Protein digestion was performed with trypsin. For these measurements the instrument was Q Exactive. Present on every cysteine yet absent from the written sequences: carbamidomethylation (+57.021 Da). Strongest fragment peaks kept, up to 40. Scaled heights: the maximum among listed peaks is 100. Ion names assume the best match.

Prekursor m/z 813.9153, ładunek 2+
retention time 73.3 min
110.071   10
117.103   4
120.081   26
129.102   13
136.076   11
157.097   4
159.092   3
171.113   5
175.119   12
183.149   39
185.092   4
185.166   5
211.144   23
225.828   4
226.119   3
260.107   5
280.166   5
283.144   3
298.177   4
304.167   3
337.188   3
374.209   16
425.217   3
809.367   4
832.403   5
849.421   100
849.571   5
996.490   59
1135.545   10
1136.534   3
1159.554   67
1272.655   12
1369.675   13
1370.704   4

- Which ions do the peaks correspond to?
  175.119 → y1 +R
849.421 → y7
425.217 → y7^2
996.490 → y8 +F
1159.554 → y9 +Y
171.113 → b2 +LG
832.403 → y7-NH3
337.188 → b4-H2O
157.097 → int. SP-CO
183.149 → int. PI-CO
185.092 → int. SP
211.144 → int. PI
280.166 → int. SPI-H2O
298.177 → int. SPI
374.209 → int. PIY
120.081 → immonium F
136.076 → immonium Y

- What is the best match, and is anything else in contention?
  LGSPIYFPNSNYVR
How sure: confident

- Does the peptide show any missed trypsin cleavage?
  No, none.